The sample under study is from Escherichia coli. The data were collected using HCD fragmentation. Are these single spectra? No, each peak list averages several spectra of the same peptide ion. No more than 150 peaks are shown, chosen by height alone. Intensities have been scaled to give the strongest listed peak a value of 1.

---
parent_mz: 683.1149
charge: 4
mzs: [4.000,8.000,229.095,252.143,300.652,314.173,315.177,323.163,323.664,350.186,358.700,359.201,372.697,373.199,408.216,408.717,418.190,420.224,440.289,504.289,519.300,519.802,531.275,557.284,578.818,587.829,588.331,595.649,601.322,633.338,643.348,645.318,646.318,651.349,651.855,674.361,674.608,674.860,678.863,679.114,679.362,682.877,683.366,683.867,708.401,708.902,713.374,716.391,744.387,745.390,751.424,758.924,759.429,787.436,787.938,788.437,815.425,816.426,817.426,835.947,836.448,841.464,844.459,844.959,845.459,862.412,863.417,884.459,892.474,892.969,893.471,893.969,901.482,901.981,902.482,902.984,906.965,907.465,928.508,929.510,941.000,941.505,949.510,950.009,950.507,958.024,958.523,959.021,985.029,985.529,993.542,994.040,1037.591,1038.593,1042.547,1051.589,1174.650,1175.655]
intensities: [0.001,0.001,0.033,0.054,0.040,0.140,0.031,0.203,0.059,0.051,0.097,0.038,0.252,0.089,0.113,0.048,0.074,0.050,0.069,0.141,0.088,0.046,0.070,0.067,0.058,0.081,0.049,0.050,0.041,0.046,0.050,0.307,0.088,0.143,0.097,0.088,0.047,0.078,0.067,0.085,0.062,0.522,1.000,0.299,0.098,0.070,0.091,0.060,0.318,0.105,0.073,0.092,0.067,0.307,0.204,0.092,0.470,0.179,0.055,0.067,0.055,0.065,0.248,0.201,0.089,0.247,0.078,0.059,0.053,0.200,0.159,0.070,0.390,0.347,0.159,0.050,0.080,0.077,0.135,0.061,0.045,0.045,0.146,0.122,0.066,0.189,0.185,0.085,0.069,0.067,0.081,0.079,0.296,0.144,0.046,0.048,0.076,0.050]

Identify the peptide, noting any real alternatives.
- RNM[+15.9949]INVALNNGTLQHPVKGVHTGSR	99%

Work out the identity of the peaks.
229.095 [int NN], 323.163 [b(5)^2], 323.664 [b(5)^2+i], 372.697 [b(6)^2], 373.199 [b(6)^2+i], 408.216 [b(7)^2], 408.717 [b(7)^2+i], 418.190 [b(3)], 420.224 [y(4)], 519.300 [y(10)^2], 519.802 [y(10)^2+i], 531.275 [b(4)], 557.284 [y(5)], 578.818 [y(22)^4], 587.829 [y(11)^2], 588.331 [y(11)^2+i], 601.322 [y(17)^3], 643.348 [y(12)-NH3^2], 645.318 [b(5)], 646.318 [b(5)+i], 678.863 [precursor-NH3^4], 679.114 [precursor-NH3^4+i], 679.362 [precursor-NH3^4+2i], 708.401 [y(13)^2], 708.902 [y(13)^2+i], 713.374 [y(7)], 716.391 [a(6)], 744.387 [b(6)], 745.390 [b(6)+i], 751.424 [b(7)-CH4SO], 758.924 [y(14)^2], 759.429 [y(14)^2+i], 787.436 [y(15)^2], 787.938 [y(15)^2+i], 788.437 [y(15)^2+2i], 815.425 [b(7)], 816.426 [b(7)+i], 817.426 [b(7)+2i], 835.947 [y(16)-NH3^2], 836.448 [y(16)-NH3^2+i], 841.464 [y(8)], 844.459 [y(16)^2], 844.959 [y(16)^2+i], 845.459 [y(16)^2+2i], 892.474 [y(17)-H2O^2], 892.969 [y(17)-NH3^2], 893.471 [y(17)-NH3^2+i], 893.969 [y(17)-NH3^2+2i], 901.482 [y(17)^2], 901.981 [y(17)^2+i], 902.482 [y(17)^2+2i], 902.984 [y(17)^2+3i], 928.508 [b(8)], 929.510 [b(8)+i], 949.510 [y(18)-NH3^2], 950.009 [y(18)-NH3^2+i], 950.507 [y(18)-NH3^2+2i], 958.024 [y(18)^2], 958.523 [y(18)^2+i], 959.021 [y(18)^2+2i], 985.029 [y(19)-NH3^2], 985.529 [y(19)-NH3^2+i], 993.542 [y(19)^2], 994.040 [y(19)^2+i], 1037.591 [y(10)], 1038.593 [y(10)+i], 1042.547 [b(9)], 1174.650 [y(11)], 1175.655 [y(11)+i]